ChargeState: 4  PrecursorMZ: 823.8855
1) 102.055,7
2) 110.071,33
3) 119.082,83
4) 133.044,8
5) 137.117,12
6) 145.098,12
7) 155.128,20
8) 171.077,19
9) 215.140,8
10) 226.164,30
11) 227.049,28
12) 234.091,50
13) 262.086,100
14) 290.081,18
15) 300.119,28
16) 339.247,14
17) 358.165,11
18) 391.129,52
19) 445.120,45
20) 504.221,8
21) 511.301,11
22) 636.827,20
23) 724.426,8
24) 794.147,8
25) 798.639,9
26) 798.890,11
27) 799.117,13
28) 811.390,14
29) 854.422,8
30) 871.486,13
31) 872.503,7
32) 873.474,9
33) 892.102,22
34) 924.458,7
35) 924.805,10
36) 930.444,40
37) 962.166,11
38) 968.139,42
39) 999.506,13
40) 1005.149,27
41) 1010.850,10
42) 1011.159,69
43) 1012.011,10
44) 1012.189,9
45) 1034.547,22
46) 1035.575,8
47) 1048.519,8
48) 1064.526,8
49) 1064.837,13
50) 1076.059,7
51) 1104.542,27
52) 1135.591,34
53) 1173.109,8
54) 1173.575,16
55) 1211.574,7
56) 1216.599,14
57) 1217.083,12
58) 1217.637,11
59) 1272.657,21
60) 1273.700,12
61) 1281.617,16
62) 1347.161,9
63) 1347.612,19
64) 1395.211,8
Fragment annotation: 155.128: y1, 226.164: y2, 339.247: y3, 511.301: y5, 871.486: y8, 1034.547: y9, 1135.591: y10, 1272.657: y11, 636.827: y11^2, 1104.542: y20^2, 1216.599: y22^2, 811.390: y22^3, 854.422: y23^3, 892.102: y24^3, 930.444: y25^3, 968.139: y26^3, 1011.159: y27^3, 262.086: b2, 391.129: b3, 504.221: b4, 137.117: y1-H2O, 234.091: a2, 290.081: internal-C[+57.0215]E, 358.165: internal-EID, 102.055: imm(E), 110.071: imm(H), 133.044: imm(C(cam))
Call: TC[+57.0215]EIDLESHGEFETTSALHTYFNVGDIAK[+8.0142]
Conf.: high
PTMs: carbamidomethylation on C2 and a heavy SILAC label on K29
Molecular formula: C137[13C]6H214N34[15N]2O51S
Theoretical neutral mass: 3291.5121 Da
Bonds covered: 15 of 28
Protein match: Putative glucose-6-phosphate 1-epimerase (yeaD, P39173)
Position in protein: 146-174
Organism: Escherichia coli
Measured neutral mass: 3291.513 Da
Stretches of unproven order: T1-C2, S8-H9, G10-L18, F22-V24, G25-D26

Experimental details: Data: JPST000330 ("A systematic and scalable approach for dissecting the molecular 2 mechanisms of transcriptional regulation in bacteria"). Source species: Escherichia coli. The study combines massively parallel reporter assays, DNA affinity chromatography with SILAC mass spectrometry, and information-theoretic modelling to dissect bacterial promoters in Escherichia coli. Promoter DNA regions, such as those of dgoR and purT, are used as baits to identify the transcription factors that bind them, with scrambled DNA as a control. SILAC-labelled E. coli lysates were enriched for proteins binding immobilised promoter DNA versus scrambled DNA, digested and analysed by LC-MS/MS on an LTQ Orbitrap Elite. Peptides were generated by digestion with trypsin. Measured on LTQ Orbitrap Elite (HCD).